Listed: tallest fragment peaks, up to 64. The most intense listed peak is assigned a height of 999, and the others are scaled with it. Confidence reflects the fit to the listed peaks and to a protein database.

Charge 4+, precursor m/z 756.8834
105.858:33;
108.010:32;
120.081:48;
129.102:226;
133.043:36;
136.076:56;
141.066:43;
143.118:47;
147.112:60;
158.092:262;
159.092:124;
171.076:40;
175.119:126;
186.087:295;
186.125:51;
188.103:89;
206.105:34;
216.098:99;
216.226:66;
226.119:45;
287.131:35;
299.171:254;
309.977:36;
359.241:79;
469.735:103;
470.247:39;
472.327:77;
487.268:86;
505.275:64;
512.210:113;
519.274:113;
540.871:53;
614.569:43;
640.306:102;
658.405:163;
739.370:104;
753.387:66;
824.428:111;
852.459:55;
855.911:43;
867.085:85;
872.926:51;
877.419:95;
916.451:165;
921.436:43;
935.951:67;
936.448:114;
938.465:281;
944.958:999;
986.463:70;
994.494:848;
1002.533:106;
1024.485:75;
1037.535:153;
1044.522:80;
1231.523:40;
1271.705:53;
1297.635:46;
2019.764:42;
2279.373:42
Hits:
1. NAIKPQGDNVVGSNDLREDNTEWIIAR (0.99)
Modified residues: none | Molecular formula: C128H206N40O45 | Mass error: -0.5 ppm | Intensity explained: 70% | Cleavages seen: 13 of 26 | Protein match: Ricin B lectin domain-containing protein (H312_02904, A0A059EYA7) | Precursor neutral mass: 3023.504 Da | Residues the ladder does not order: N1-A2, K4-D8, N14-D19, N20-E22, I25-A26
Peak labels: 944.958 is y16²⁺, 994.494 is y17²⁺, 186.087 is b2, 938.465 is b9, 158.092 is a2, 299.171 is b3, 916.451 is y15²⁺, 658.405 is y5, 1037.535 is b10, 175.119 is y1, 159.092 is immonium W, 936.448 is y16-NH3²⁺, 512.210 is PQGDN internal, 519.274 is b10²⁺, 824.428 is b8, 1002.533 is y8, 469.735 is b9²⁺, 216.098 is NT internal, 188.103 is NT-CO internal, 359.241 is y3, 472.327 is y4, 935.951 is y16-H2O²⁺, 872.926 is y14²⁺, 226.119 is PQ internal, 921.436 is b9-NH3

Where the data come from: The sample was taken from Anncaliia algerae. Sample conditions: material: purified polar tubes from germinated spores; extract: total extract: 2.5% SDS with 100 mM DTT. Enzyme used for proteolysis: trypsin. Precursors were fragmented using HCD; instrument: Q Exactive HF.